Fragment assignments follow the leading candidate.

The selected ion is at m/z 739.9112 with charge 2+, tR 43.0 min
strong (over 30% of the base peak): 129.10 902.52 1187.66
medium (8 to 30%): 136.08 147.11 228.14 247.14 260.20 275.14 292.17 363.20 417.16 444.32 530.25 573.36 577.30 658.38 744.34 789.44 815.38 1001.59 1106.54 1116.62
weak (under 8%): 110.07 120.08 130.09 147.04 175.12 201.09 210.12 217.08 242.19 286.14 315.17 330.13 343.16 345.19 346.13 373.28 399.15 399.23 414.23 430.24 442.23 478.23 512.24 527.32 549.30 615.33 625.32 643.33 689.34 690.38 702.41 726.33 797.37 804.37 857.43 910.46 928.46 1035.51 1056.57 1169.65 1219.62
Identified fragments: 147.11 is y1 +K, 260.20 is y2 +L, 373.28 is y3 +I, 444.32 is y4 +A, 573.36 is y5 +E, 702.41 is y6 +E, 789.44 is y7 +S, 902.52 is y8 +L, 1001.59 is y9 +V, 1116.62 is y10 +D, 1187.66 is y11 +A, 658.38 is y12^2 +K, 292.17 is b2 +YK, 363.20 is b3 +A, 478.23 is b4 +D, 577.30 is b5 +V, 690.38 is b6 +L, 1035.51 is b9 +SEE, 1106.54 is b10 +A, 1219.62 is b11 +I, 129.10 is y1-18, 130.09 is y1-17, 242.19 is y2-18, 1169.65 is y11-18, 275.14 is b2-17, 345.19 is b3-18, 549.30 is a5, 201.09 is internal EA, 217.08 is internal SE, 286.14 is internal ADV, 315.17 is internal KAD, 330.13 is internal EEA, 346.13 is internal SEE, 399.23 is internal ADVL, 414.23 is internal KADV, 417.16 is internal SEEA, 136.08 is Y immonium
First choice: YKADVLSEEAILK (99%)
Modified residues: none
Calculated monoisotopic mass: 1477.8028 Da
Intensity explained: 77%
Bond coverage: 12 of 12
Precursor neutral mass: 1477.808 Da
Residues whose order the peaks leave open: none

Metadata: The sample was taken from Homo sapiens. For these spectra the fragmentation method was HCD.